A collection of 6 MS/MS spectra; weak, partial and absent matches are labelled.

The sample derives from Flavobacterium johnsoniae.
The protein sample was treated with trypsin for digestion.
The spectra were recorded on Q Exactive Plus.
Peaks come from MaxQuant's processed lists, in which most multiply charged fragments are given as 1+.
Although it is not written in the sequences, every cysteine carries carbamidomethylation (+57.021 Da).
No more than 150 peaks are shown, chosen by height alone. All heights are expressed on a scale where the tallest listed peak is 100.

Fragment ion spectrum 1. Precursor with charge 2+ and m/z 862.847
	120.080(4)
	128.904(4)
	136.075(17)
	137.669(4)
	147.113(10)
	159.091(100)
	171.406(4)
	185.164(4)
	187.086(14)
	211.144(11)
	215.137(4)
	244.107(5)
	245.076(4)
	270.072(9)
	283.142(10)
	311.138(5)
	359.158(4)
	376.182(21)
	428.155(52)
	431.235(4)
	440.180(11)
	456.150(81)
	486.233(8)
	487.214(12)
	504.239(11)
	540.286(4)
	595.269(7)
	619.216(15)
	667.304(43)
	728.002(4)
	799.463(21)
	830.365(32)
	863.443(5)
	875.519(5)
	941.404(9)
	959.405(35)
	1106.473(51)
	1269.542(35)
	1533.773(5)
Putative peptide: DN(-17.03)GWYFEYYQNDK
How sure: 70%
Fragment matches:
147.113 → y_1+
376.182 → y_3+
504.239 → y_4+
667.304 → y_5+
830.365 → y_6+
959.405 → y_7+
1106.473 → y_8+
1269.542 → y_9+
270.072 → b_3+
456.150 → b_4+
619.216 → b_5+
359.158 → y_3-NH3+
486.233 → y_4-H2O+
487.214 → y_4-NH3+
941.404 → y_7-H2O+
428.155 → a_4+
244.107 → int. GW
283.142 → int. YF-CO
311.138 → int. YF
440.180 → int. YFE
120.080 → immonium F
136.075 → immonium Y
159.091 → immonium W

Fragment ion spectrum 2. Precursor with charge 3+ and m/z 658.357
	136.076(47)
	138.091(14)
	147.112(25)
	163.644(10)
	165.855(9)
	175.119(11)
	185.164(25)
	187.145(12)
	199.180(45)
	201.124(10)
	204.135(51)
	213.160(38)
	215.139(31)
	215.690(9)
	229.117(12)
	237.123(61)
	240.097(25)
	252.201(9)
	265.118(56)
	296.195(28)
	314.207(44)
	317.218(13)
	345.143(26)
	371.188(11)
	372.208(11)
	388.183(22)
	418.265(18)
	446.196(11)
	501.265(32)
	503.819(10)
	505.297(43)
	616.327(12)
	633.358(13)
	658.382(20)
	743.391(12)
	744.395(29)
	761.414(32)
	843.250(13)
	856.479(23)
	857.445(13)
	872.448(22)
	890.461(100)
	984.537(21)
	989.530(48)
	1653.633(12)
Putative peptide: ILKN(+0.98)GSIEQVEQQSTLGK
How sure: 90%
Chemical formula: C84H145N23O31
Source protein: 6-phosphogluconolactonase (SAMN05444388_105195, A0A1M5P155)
Fragment matches:
147.112 → y_1+
204.135 → y_2+
317.218 → y_3+
418.265 → y_4+
505.297 → y_5+
633.358 → y_6+
761.414 → y_7+
890.461 → y_8+
989.530 → y_9+
856.479 → b_8+
984.537 → b_9+
201.124 → y_4-NH3++
616.327 → y_6-NH3+
744.395 → y_7-NH3+
372.208 → y_7-H2O++
872.448 → y_8-H2O+
199.180 → a_2+
187.145 → int. TL-CO
215.139 → int. TL
229.117 → int. VE
388.183 → int. KN(+0.98)GS

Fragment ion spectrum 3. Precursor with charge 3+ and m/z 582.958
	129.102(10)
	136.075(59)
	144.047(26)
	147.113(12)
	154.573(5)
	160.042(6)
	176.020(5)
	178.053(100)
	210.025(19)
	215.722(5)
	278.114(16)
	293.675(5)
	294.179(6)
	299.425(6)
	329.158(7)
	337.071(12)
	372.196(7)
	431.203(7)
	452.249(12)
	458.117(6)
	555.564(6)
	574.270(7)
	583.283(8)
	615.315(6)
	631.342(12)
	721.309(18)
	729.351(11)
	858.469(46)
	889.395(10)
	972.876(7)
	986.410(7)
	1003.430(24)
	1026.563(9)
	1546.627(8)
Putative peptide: TNRW(+15.99)M(+15.99)PAGGIEQNIK
How sure: 90%
Chemical formula: C74H119N23O24S
Fragment matches:
147.113 → y_1+
631.342 → y_5+
858.469 → y_8+
1026.563 → y_10+
372.196 → b_3+
574.270 → b_4+
721.309 → b_5+
889.395 → b_7+
1003.430 → b_9+
129.102 → y_1-H2O+
986.410 → b_9-NH3+

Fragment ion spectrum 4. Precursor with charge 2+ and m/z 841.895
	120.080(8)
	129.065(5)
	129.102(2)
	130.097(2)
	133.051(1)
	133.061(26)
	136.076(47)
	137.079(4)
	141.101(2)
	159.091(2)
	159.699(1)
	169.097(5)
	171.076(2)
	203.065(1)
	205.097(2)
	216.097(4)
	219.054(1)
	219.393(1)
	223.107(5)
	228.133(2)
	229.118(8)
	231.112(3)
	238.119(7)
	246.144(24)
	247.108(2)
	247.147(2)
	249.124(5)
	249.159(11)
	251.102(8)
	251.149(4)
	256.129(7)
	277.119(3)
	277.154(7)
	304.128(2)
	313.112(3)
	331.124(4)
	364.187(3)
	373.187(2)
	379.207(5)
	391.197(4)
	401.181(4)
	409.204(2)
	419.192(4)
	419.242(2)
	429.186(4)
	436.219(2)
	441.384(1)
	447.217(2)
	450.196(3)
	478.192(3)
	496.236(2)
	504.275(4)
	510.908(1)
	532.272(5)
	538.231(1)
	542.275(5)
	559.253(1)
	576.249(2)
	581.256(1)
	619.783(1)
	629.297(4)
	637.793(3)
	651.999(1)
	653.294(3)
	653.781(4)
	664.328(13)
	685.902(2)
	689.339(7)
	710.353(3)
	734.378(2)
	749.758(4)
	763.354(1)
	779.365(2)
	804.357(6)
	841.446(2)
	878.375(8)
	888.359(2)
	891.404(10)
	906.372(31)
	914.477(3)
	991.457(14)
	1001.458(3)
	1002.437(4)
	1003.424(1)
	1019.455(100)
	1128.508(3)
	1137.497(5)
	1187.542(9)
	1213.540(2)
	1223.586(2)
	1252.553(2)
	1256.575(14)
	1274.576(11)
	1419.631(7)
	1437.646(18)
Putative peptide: GASDFYQHIPASYLN
How sure: 99%
Chemical formula: C77H107N19O24
Source protein: Peptidase family M28 (SAMN05444388_102191, A0A1M5IP66)
Termini: one end was not made by the enzyme
Fragment matches:
133.061 → y_1+
246.144 → y_2+
409.204 → y_3+
496.236 → y_4+
664.328 → y_6+
914.477 → y_8+
129.065 → b_2+
216.097 → b_3+
331.124 → b_4+
478.192 → b_5+
906.372 → b_8+
1019.455 → b_9+
1187.542 → b_11+
1274.576 → b_12+
637.793 → b_12++
1437.646 → b_13+
228.133 → y_2-H2O+
229.118 → y_2-NH3+
391.197 → y_3-H2O+
313.112 → b_4-H2O+
888.359 → b_8-H2O+
1002.437 → b_9-NH3+
1256.575 → b_12-H2O+
1419.631 → b_13-H2O+
450.196 → a_5+
878.375 → a_8+
991.457 → a_9+
141.101 → int. PA-CO
169.097 → int. PA
203.065 → int. SD
223.107 → int. SY-CO
238.119 → int. PAS-H2O
249.159 → int. YL-CO
251.102 → int. SY
251.149 → int. HI
256.129 → int. PAS
277.154 → int. YL
364.187 → int. SYL
379.207 → int. QHI
419.192 → int. PASY
419.242 → int. HIPA
429.186 → int. YQH
532.272 → int. PASYL
120.080 → immonium F
136.076 → immonium Y
137.079 → immonium Y isotope
247.147 → y_2+ isotope

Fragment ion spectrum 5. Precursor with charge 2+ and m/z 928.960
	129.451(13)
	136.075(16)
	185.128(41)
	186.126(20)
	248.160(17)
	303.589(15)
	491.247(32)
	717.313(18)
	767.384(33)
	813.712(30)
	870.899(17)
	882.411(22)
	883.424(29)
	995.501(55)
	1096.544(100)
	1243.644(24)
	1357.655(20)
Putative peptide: LAAENNFTIDYIENTK via the M+1 peak
How sure: 99%
Chemical formula: C82H126N20O29
Source protein: ThuA-like domain-containing protein (SAMN05444388_10278, A0A1M5IG88)
Fragment matches:
248.160 → y_2+
491.247 → y_4+
767.384 → y_6+
882.411 → y_7+
995.501 → y_8+
1096.544 → y_9+
1357.655 → y_11+
185.128 → b_2+
136.075 → immonium Y

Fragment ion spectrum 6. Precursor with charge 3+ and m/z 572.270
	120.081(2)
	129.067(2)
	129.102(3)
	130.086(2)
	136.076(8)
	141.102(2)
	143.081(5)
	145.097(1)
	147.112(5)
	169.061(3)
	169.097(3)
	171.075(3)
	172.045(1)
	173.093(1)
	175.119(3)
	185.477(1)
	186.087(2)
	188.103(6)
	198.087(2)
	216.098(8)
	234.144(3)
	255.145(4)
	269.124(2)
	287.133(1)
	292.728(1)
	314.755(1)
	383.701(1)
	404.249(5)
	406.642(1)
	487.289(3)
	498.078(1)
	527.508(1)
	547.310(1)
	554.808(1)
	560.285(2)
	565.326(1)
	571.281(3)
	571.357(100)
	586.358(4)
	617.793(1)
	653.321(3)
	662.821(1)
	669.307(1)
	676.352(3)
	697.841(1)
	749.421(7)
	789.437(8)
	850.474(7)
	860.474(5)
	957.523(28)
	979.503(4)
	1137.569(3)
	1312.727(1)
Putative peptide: no reliable match